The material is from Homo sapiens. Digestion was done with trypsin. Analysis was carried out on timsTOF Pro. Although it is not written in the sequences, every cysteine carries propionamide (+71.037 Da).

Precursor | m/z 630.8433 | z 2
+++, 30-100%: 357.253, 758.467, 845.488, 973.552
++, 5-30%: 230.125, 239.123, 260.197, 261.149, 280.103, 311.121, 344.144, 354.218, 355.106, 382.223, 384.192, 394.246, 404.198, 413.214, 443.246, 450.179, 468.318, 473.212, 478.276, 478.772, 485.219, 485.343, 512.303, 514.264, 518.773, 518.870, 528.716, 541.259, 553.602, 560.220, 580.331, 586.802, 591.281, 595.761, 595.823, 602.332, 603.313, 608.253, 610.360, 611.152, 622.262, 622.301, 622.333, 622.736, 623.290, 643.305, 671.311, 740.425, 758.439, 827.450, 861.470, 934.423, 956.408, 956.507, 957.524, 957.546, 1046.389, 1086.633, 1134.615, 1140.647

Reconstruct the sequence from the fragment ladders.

The precursor has m/z 630.8433 and charge 2+, which gives a neutral mass of 1259.672 Da.

We read the y series from the C-terminus, starting from water plus a proton (19.018):
y2 260.197: +241.179 = maybe K + L/I; order not shown
y3 357.253: +97.056 = P
y4 485.343: +128.090 = K
y6 758.467: +273.124 = maybe C(+71.04) + V, or S + W; order not shown
y7 845.488: +87.021 = S
y8 973.552: +128.064 = Q
y9 1086.633: +113.081 = L/I
Step from the final y ion to the whole peptide (MH+): 174.05 = C(+71.04)

These singly charged ions give only part of the sequence: CLQS<gap 273.124>KP<gap 241.179>. Leu and Ile weigh the same, so both are written L.

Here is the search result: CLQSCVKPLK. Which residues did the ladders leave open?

273.124: C(pam)V, 273.115 by calculation
241.179: LK, 241.179 by calculation
Peptide mass: 1259.673 Da (calculated).

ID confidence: 0.99
Fragment ions: 260.197 y(2) | 357.253 y(3) | 468.318 y(4)-NH3 | 478.276 y(8)-H2O++ | 478.772 y(8)-NH3++ | 485.219 b(4)-H2O | 485.343 y(4) | 622.333 precursor-NH3++ | 758.467 y(6) | 845.488 y(7) | 956.507 y(8)-NH3 | 973.552 y(8) | 1086.633 y(9)